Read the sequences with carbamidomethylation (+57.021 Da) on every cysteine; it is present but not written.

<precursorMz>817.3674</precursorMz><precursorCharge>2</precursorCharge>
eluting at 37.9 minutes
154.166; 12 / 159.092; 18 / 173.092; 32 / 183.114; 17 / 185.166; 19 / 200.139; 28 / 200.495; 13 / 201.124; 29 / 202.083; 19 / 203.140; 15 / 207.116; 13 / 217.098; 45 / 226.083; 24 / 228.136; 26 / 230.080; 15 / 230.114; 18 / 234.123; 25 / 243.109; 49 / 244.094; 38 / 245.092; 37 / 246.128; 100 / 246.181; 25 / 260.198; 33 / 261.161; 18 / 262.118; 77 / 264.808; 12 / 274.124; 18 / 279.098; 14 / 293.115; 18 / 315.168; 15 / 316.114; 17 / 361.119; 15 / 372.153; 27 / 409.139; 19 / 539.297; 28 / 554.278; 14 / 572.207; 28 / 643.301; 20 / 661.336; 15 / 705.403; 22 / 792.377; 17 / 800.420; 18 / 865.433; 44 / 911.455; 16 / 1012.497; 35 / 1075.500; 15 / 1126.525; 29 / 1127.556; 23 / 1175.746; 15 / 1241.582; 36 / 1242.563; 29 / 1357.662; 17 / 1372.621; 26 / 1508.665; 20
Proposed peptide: FNMDNFCMSNLIK, 0.99
Modified residues: only the fixed ones
Molecular formula: C70H108N18O21S3
Error: +6.4 ppm
Share of listed intensity explained: 29%
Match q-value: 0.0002
Precursor neutral mass: 1632.720 Da
Order taken from the database: F1-N2, M8-L11, I12-K13
Ion assignments:
234.123,a2
245.092,b2-NH3
260.198,y2
262.118,b2
315.168,int. SNL
361.119,int. NMD
705.403,y6
865.433,y7
1012.497,y8
1126.525,y9
1241.582,y10
1372.621,y11

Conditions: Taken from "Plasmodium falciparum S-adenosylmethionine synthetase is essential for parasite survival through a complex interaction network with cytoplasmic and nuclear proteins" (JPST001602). Recorded for this sample: organism: Plasmodium falciparum; strain: NF54; extract: streptavidin pull-down of biotinylated proteins; method: nanoLC-MS/MS Orbitrap Exploris 480 DDA positive mode. Protease for the digest: trypsin. The data were collected using HCD fragmentation.